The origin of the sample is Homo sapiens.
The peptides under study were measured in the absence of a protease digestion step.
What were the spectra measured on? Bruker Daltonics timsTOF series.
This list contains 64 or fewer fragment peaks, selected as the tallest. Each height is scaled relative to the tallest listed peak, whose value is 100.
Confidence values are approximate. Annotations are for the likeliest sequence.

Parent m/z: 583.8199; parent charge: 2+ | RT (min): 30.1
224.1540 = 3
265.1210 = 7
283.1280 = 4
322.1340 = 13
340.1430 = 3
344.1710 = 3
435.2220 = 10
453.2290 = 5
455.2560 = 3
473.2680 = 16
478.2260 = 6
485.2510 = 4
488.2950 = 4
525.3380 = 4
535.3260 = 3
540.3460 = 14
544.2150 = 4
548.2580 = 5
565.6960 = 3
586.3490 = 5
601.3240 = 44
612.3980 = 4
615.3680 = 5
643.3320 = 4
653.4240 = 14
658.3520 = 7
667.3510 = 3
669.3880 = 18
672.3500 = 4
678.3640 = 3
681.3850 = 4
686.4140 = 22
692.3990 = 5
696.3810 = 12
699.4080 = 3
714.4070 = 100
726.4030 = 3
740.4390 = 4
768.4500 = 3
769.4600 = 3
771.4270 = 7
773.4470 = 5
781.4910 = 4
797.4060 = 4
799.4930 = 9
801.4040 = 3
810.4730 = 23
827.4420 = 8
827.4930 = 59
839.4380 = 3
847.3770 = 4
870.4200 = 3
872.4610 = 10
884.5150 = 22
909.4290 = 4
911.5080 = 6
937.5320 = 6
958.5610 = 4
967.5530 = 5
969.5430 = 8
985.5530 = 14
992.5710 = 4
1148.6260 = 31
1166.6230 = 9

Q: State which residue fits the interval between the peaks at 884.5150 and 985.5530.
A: They sit 101.0380 apart, and that matches threonine (T) (residue mass 101.0477).

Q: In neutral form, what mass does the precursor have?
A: A neutral mass of 1165.625 Da follows from (m/z − 1.00728) × 2.

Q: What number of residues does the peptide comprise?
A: 11 residues.

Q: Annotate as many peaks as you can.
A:
283.1280 y2 +TY
340.1430 y3 +G
453.2290 y4 +I
992.5710 y9
473.2680 b5
601.3240 b6 +Q
714.4070 b7 +I
827.4930 b8 +I
884.5150 b9 +G
985.5530 b10 +T
265.1210 y2-H2O
322.1340 y3-H2O
435.2220 y4-H2O
455.2560 b5-H2O
810.4730 b8-NH3
967.5530 b10-H2O
686.4140 a7
799.4930 a8
1166.6230 p

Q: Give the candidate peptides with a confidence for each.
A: {"SSKGLQIIGTY": 0.99}

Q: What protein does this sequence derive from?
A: Peroxisomal acyl-coenzyme A oxidase 1 (ACOX1, Q15067), residues 126 to 136.